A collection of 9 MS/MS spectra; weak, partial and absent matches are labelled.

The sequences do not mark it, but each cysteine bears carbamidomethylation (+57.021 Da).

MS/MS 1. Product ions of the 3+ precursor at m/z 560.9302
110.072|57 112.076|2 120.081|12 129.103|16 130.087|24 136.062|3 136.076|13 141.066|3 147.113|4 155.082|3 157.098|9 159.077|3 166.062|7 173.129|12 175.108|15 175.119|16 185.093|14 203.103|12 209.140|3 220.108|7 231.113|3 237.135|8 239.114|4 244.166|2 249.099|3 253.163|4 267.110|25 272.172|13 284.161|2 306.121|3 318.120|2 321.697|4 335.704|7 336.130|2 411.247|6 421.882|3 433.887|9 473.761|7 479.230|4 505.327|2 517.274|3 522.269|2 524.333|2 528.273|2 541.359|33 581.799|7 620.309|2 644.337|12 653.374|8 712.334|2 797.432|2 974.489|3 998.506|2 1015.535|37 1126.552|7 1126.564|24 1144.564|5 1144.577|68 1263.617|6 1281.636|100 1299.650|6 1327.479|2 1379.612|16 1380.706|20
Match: TTVHES(+79.97)FEEIRPR
Estimated probability: 35%
Not ruled out: T(+79.97)TVHESFEEIRPR - 30%; TT(+79.97)VHESFEEIRPR - 30%
Localization is not certain.
Assignments for the leading candidate: 110.07 imm(H); 120.08 imm(F); 175.11 a(2); 175.12 y(1); 185.09 b(2)-18; 203.10 b(2); 209.14 internal-VH-28; 237.14 internal-VH; 239.11 internal-HE-28; 249.10 internal-HE-18; 267.11 internal-HE; 272.17 y(2); 284.16 b(3)-18; 335.70 y(5)^2; 411.25 y(3)-17; 473.76 y(7)^2; 524.33 y(4)-17; 528.27 prec-98^3; 541.36 y(4); 653.37 y(5)-17; 1015.54 y(8)-98; 1144.58 y(9)-98; 1281.64 y(10)-98; 1379.61 y(10); 1380.71 y(11)-98

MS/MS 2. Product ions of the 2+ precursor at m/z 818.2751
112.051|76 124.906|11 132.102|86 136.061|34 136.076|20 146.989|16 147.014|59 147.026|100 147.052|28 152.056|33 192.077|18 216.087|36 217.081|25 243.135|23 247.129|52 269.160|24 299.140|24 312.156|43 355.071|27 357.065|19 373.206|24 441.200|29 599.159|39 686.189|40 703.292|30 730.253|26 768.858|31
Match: ESLEEDS(+79.97)SSDDDDI
Estimated probability: 30%
Not ruled out: ESLEEDSSS(+79.97)DDDDI - 30%; ESLEEDSS(+79.97)SDDDDI - 25%
Localization is not certain.
Assignments for the leading candidate: 132.10 y(1); 217.08 b(2); 247.13 y(2); 312.16 b(3)-18; 441.20 b(4)-18; 703.29 b(6)

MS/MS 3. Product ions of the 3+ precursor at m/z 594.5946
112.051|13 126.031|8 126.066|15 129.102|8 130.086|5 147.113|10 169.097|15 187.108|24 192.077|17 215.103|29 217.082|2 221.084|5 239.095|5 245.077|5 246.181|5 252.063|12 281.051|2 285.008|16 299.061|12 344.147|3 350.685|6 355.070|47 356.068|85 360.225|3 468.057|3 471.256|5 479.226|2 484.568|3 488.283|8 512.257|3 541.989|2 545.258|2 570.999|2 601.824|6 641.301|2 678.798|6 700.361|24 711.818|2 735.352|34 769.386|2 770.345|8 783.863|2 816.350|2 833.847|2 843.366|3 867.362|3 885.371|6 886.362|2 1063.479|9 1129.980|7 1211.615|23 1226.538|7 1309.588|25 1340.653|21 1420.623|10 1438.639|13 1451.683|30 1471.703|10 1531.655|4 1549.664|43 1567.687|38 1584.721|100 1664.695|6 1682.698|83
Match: VDEEGRTQS(+79.97)PDQNVK
Estimated probability: 98%
Not ruled out: none
Assignments: 129.10 y(1)-18; 130.09 y(1)-17; 147.11 y(1); 187.11 a(2); 215.10 b(2); 217.08 internal-DE-28; 245.08 internal-DE; 246.18 y(2); 344.15 b(3); 350.69 y(6)^2; 360.23 y(3); 471.26 y(4)-17; 488.28 y(4); 700.36 y(6); 735.35 y(13)-98^2; 769.39 y(7)-98; 867.36 y(7); 1211.62 y(11)-98; 1309.59 y(11); 1340.65 y(12)-98; 1420.62 y(12)-18; 1438.64 y(12); 1549.66 y(13)-18; 1567.69 y(13); 1584.72 y(14)-98; 1664.70 y(14)-18; 1682.70 y(14)

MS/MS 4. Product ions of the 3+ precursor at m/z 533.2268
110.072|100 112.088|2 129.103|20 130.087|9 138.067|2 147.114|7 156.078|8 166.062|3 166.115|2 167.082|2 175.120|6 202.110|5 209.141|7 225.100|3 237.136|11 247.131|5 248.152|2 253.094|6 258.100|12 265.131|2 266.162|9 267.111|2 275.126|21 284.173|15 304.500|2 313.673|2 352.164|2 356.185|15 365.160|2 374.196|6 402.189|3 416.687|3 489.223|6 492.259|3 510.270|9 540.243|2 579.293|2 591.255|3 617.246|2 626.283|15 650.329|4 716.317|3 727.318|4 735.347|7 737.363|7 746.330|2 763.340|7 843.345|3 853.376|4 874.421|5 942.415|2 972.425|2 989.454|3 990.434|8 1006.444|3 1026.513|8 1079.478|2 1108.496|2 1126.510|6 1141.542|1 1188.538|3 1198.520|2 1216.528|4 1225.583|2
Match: HHVHDHSAS(+79.97)PEHK
Estimated probability: 75%
Not ruled out: HHVHDHS(+79.97)ASPEHK - 25%
Localization is not certain.
Assignments for the leading candidate: 110.07 imm(H); 129.10 y(1)-18; 130.09 y(1)-17; 138.07 b(2)^2; 147.11 y(1); 209.14 internal-HV-28; 225.10 internal-HS; 237.14 internal-HV; 247.13 a(2); 253.09 internal-HD; 266.16 y(2)-18; 267.11 internal-EH; 275.13 b(2); 284.17 y(2); 352.16 internal-VHD; 356.19 b(3)-18; 374.20 b(3); 416.69 b(7)-18^2; 489.22 internal-HVHD; 492.26 y(4)-18; 510.27 y(4); 579.29 y(5)-98; 626.28 b(5); 650.33 y(6)-98; 735.35 a(6); 737.36 y(7)-98; 763.34 b(6); 874.42 y(8)-98; 989.45 y(9)-98; 990.43 b(9)-98; 1126.51 y(10)-98; 1216.53 b(11)-98; 1225.58 y(11)-98

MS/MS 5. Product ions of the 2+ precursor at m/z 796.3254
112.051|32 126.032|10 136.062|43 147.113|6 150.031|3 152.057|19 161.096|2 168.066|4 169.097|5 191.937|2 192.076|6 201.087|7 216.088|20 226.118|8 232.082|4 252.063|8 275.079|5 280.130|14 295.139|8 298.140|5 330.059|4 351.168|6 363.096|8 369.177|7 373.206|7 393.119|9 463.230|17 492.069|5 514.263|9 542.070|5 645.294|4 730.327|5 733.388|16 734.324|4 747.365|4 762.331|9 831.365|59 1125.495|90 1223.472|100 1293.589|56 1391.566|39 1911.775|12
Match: EAPAPQS(+79.97)PPPS(+79.97)PEK
Estimated probability: 99%
Not ruled out: none
Assignments: 147.11 y(1); 169.10 internal-AP; 201.09 b(2); 226.12 internal-PQ; 280.13 b(3)-18; 298.14 b(3); 351.17 b(4)-18; 369.18 b(4); 373.21 y(3); 393.12 internal-PQS(+79.97); 733.39 y(7)-98; 831.37 y(7); 1125.50 y(10)-98; 1223.47 y(10); 1293.59 y(12)-98; 1391.57 y(12)

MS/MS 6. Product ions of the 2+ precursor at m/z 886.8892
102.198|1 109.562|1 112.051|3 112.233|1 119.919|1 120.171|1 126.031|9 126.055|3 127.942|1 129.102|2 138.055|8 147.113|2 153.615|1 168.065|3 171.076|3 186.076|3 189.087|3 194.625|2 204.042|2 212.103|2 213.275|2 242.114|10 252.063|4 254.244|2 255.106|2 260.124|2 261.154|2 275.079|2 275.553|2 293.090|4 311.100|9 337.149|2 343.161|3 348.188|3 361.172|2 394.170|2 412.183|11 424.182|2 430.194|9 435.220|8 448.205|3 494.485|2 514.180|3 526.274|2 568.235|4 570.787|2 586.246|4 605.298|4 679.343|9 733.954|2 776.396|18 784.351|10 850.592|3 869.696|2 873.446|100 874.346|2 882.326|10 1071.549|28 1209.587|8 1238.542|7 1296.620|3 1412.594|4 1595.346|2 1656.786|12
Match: STATSSS(+79.97)PTPPPFSSNK
Estimated probability: 99%
Not ruled out: none
Assignments: 129.10 y(1)-18; 147.11 y(1); 171.08 b(2)-18; 189.09 b(2); 242.11 b(3)-18; 260.12 b(3); 261.15 y(2); 343.16 b(4)-18; 348.19 y(3); 361.17 b(4); 430.19 b(5)-18; 435.22 y(4); 448.21 b(5); 570.79 y(11)-98^2; 679.34 y(6); 776.40 y(7); 873.45 y(8); 882.33 b(9)-18; 1071.55 y(10); 1238.54 y(11)

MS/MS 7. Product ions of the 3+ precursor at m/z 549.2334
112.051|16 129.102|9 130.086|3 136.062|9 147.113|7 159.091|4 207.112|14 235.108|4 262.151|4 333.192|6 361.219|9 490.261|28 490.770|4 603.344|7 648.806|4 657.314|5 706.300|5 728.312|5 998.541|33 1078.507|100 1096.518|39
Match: SFS(+79.97)SHGGESSLEVSR
Estimated probability: 25%
Not ruled out: SFSS(+79.97)HGGESSLEVSR - 25%; SFSSHGGES(+79.97)SLEVSR - 25%; SFSSHGGESS(+79.97)LEVSR - 15%
Localization is not certain.
Assignments for the leading candidate: 207.11 a(2); 235.11 b(2); 262.15 y(2); 361.22 y(3); 490.26 y(4); 603.34 y(5); 657.31 y(13)-98^2; 706.30 y(13)^2

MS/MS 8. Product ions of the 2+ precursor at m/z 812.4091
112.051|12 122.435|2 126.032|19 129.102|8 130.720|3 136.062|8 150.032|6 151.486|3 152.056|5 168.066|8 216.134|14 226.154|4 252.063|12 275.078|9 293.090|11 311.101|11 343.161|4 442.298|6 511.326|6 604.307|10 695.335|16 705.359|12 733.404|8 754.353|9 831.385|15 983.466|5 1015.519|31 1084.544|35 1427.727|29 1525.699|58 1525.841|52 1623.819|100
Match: LLSKS(+79.97)PNVTPTSSGR
Estimated probability: 90%
Not ruled out: none
Assignments: 442.30 b(4); 511.33 b(5)-98; 604.31 y(6); 705.36 y(7); 1015.52 y(10); 1084.54 y(11)-98; 1623.82 prec

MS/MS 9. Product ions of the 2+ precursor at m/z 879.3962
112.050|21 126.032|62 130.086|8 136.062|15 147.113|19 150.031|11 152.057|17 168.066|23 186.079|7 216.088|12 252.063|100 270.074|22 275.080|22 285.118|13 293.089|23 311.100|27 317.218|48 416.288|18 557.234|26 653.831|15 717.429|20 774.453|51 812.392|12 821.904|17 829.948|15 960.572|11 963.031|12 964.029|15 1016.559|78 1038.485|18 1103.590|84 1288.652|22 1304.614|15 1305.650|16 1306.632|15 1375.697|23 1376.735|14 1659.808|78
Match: NS(+79.97)TSGQSGGQGPGFVGIK
Estimated probability: 90%
Not ruled out: NST(+79.97)SGQSGGQGPGFVGIK - 10%
Localization is not certain.
Assignments for the leading candidate: 130.09 y(1)-17; 147.11 y(1); 285.12 b(3)-98; 317.22 y(3); 416.29 y(4); 557.23 b(6)-98; 717.43 y(7); 774.45 y(8); 1016.56 y(11); 1103.59 y(12); 1288.65 y(14); 1375.70 y(15)

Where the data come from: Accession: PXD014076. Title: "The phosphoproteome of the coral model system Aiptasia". This one is from Exaiptasia diaphana. Peptides were produced with trypsin as the protease. Note that fragments of known charge are reported as if singly charged.